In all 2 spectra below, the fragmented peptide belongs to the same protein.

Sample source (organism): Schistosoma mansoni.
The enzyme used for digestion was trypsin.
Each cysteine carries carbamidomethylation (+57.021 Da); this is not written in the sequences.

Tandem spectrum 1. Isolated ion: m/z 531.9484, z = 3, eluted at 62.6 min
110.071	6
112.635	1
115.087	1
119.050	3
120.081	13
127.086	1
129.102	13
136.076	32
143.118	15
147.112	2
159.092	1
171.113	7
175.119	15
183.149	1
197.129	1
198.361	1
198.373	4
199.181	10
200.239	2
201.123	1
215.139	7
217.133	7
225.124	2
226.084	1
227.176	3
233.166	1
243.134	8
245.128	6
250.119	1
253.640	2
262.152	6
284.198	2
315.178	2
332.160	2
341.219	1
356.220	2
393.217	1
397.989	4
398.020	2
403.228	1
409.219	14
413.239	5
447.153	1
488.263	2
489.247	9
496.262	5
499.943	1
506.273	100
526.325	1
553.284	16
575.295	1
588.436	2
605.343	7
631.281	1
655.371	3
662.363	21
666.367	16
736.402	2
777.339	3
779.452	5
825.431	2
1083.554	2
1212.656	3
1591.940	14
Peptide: AVIELENYGVPFSR, 99%
Explained peaks: {"Imm-F": 120.081, "Imm-Y": 136.076, "a2": 143.118, "b2": 171.113, "y1": 175.119, "internal VP": 197.129, "internal IE-CO": 215.139, "internal IE-H2O": 225.124, "internal IE": 243.134, "y2-NH3": 245.128, "y4²⁺": 253.640, "y2": 262.152, "b3": 284.198, "internal PFS": 332.160, "internal IEL": 356.220, "y3": 409.219, "b4": 413.239, "y4-H2O": 488.263, "y4-NH3": 489.247, "y4": 506.273, "b5": 526.325, "y5": 605.343, "b6": 655.371, "y6": 662.363, "y7": 825.431}

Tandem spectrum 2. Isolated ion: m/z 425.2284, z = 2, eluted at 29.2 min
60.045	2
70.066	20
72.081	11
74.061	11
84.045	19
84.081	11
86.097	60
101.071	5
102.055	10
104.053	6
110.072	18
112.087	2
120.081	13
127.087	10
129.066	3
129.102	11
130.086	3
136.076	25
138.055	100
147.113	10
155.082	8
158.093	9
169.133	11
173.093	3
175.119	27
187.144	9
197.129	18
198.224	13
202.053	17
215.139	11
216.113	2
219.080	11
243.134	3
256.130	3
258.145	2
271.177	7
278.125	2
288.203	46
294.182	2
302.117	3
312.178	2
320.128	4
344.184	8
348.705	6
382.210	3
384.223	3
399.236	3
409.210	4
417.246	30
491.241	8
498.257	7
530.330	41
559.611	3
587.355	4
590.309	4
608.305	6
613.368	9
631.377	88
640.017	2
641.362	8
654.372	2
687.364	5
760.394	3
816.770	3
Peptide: AM[Oxidation]TIEIR, 99%
Explained peaks: {"Imm-T": 74.061, "Imm-E-H2O": 84.045, "Imm-L/I": 86.097, "Imm-E": 102.055, "Imm-M": 104.053, "Imm-R-NH3": 112.087, "b2-CH4SO": 155.082, "y1-NH3": 158.093, "y1": 175.119, "internal TI-CO": 187.144, "internal TI-H2O": 197.129, "internal TI": 215.139, "b2": 219.080, "internal IE": 243.134, "b3-CH4SO": 256.130, "y2-NH3": 271.177, "y2": 288.203, "b3-H2O": 302.117, "b3": 320.128, "internal TIE": 344.184, "y3-H2O": 399.236, "y3": 417.246, "b5-CH4SO": 498.257, "y4": 530.330, "y5-H2O": 613.368, "y5": 631.377}

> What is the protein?
Succinate dehydrogenase [ubiquinone] flavoprotein subunit, mitochondrial (G4LY63).

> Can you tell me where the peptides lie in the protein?
AVIELENYGVPFSR (132-145), AMTIEIR (329-335).

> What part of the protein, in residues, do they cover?
21 of 650 residues covered (3%).